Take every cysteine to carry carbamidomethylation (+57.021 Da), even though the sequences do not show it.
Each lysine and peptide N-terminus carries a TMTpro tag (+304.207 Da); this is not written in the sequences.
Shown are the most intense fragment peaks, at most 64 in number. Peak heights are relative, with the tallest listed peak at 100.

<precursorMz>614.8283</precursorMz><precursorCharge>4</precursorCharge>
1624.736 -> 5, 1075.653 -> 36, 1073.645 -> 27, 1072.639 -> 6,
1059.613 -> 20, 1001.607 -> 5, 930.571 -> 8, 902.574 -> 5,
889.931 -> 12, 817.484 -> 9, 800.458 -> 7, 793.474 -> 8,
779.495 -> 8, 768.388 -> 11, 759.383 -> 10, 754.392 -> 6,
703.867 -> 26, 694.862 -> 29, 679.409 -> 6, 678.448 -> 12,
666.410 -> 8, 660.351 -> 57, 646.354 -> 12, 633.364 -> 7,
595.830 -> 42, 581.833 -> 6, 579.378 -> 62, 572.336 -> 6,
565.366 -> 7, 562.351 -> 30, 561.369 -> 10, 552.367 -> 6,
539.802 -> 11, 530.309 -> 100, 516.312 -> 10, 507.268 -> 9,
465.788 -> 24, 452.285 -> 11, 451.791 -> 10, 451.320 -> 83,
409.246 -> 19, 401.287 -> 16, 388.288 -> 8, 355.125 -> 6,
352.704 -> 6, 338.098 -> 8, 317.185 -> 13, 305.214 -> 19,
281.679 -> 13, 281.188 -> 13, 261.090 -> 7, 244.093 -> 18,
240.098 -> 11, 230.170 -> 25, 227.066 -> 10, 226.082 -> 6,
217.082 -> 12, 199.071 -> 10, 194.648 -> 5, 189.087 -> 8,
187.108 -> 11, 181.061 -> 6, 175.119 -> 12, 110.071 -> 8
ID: RGDALIEMESEQDVQK 99%
Modified residues: only the fixed ones | Precursor mass error: -1.3 ppm | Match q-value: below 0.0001 | Protein match: G-rich sequence factor 1 (GRSF1, Q12849) | Neutral mass: 2455.284 Da
Assignments: {"189.087": "internal ES-CO", "199.071": "internal ES-H2O", "217.082": "internal ES", "244.093": "internal QD", "261.090": "internal EM", "281.679": "y2-NH3++", "305.214": "whole tag", "317.185": "b3++", "352.704": "b4++", "409.246": "b5++", "451.320": "y1", "465.788": "b6++", "530.309": "b7++", "561.369": "y2-H2O", "562.351": "y2-NH3", "579.378": "y2", "595.830": "b8++", "633.364": "b3", "660.351": "b9++", "678.448": "y3", "694.862": "b10-H2O++", "703.867": "b10++", "759.383": "b11-H2O++", "768.388": "b11++", "793.474": "y4", "800.458": "b5-NH3", "817.484": "b5", "889.931": "b13++", "902.574": "a6", "930.571": "b6", "1059.613": "b7"}

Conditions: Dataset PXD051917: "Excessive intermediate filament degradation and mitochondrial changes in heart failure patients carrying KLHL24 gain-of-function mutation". Taxon: Homo sapiens. Proteolysis: trypsin. Fragmentation by HCD; spectra measured on Orbitrap Exploris 480.